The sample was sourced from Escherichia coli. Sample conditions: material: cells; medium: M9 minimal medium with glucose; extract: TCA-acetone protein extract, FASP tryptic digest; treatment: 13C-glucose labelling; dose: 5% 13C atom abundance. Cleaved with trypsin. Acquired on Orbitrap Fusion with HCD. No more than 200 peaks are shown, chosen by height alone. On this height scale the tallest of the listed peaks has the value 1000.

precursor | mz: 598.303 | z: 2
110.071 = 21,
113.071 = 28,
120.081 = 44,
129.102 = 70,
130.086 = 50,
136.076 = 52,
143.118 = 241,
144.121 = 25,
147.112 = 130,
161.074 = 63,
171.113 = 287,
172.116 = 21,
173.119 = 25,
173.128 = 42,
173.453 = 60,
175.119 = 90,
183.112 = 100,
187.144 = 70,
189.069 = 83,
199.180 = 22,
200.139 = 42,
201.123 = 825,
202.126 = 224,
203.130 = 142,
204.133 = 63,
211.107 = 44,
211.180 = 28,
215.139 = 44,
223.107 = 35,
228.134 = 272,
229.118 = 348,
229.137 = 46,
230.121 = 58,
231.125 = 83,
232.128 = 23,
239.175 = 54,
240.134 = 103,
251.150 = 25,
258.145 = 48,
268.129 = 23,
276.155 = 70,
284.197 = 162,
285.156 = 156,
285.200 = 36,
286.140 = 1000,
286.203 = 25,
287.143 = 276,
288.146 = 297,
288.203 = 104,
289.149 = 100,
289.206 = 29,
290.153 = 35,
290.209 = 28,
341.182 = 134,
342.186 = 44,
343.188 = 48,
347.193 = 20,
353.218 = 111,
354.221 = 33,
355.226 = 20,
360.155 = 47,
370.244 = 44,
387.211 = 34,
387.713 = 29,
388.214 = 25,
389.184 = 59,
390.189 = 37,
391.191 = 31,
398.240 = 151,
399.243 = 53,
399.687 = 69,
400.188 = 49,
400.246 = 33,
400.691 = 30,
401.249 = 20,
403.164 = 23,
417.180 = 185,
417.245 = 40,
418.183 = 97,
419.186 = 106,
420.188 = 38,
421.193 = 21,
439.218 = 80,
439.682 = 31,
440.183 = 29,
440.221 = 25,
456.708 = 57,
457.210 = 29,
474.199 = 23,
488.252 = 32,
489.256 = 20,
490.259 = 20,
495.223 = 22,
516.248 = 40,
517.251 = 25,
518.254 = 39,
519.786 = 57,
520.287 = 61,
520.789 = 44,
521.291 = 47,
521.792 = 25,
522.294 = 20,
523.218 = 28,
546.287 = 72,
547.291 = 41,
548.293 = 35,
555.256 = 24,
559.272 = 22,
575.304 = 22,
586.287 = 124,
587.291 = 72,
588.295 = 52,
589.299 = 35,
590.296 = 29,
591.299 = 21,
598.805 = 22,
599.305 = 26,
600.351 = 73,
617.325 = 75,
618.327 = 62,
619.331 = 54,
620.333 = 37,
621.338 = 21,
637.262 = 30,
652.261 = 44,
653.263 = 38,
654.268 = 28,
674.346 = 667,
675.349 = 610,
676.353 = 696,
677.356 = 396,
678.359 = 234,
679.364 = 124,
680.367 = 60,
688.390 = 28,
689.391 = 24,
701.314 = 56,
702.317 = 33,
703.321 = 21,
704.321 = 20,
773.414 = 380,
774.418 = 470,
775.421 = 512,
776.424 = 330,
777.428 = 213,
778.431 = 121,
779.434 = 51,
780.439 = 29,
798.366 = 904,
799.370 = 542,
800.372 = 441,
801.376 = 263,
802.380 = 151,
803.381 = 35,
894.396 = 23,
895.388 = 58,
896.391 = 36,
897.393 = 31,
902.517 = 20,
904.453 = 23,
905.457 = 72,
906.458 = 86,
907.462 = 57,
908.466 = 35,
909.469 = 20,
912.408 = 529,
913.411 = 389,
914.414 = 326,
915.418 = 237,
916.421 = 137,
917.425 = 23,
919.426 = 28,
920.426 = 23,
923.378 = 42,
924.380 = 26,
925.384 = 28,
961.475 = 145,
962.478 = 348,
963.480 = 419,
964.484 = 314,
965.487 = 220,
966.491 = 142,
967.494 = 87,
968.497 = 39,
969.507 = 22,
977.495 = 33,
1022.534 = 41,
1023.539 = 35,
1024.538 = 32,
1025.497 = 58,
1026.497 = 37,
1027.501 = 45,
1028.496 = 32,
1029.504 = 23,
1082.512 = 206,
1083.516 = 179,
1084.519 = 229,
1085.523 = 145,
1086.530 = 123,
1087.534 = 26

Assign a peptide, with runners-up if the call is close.
LGINPDFYEK
ID confidence: very strong, 99%
Lower-ranked matches: -

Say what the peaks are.
120.081 (imm F), 129.102 (y1-18), 130.086 (y1-17), 136.076 (imm Y), 143.118 (a2), 144.121 (a2 13C), 147.112 (y1), 171.113 (b2), 172.116 (b2 13C), 258.145 (y2-18), 276.155 (y2), 284.197 (b3), 285.156 (internal GIN), 285.200 (b3 13C), 360.155 (internal PDF), 370.244 (a4), 398.240 (b4), 399.243 (b4 13C), 399.687 (y6^2), 400.188 (y6^2 13C), 400.691 (y6^2 13C2), 439.218 (y3), 440.183 (internal FYE), 440.221 (y3 13C), 456.708 (y7^2), 457.210 (y7^2 13C), 474.199 (internal NPDF), 523.218 (internal PDFY), 586.287 (y4), 587.291 (y4 13C), 588.295 (y4 13C2), 589.299 (y4 13C3), 652.261 (internal PDFYE), 653.263 (internal PDFYE 13C), 654.268 (internal PDFYE 13C2), 701.314 (y5), 702.317 (y5 13C), 703.321 (y5 13C2), 798.366 (y6), 799.370 (y6 13C), 800.372 (y6 13C2), 801.376 (y6 13C3), 894.396 (y7-18), 895.388 (y7-17), 896.391 (y7-17 13C), 897.393 (y7-17 13C2), 912.408 (y7), 913.411 (y7 13C), 914.414 (y7 13C2), 915.418 (y7 13C3), 1025.497 (y8), 1026.497 (y8 13C), 1027.501 (y8 13C2), 1028.496 (y8 13C3), 1082.512 (y9), 1083.516 (y9 13C), 1084.519 (y9 13C2), 1085.523 (y9 13C3)

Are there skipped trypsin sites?
Missed sites: 0.

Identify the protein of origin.
Lon protease (lon, P0A9M0), residues 652 to 661.

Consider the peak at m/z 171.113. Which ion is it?
m/z 171.113 is labelled b2, which refers to the first 2 residues (LG), charge 1+.

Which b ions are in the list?
b2, b3 and b4.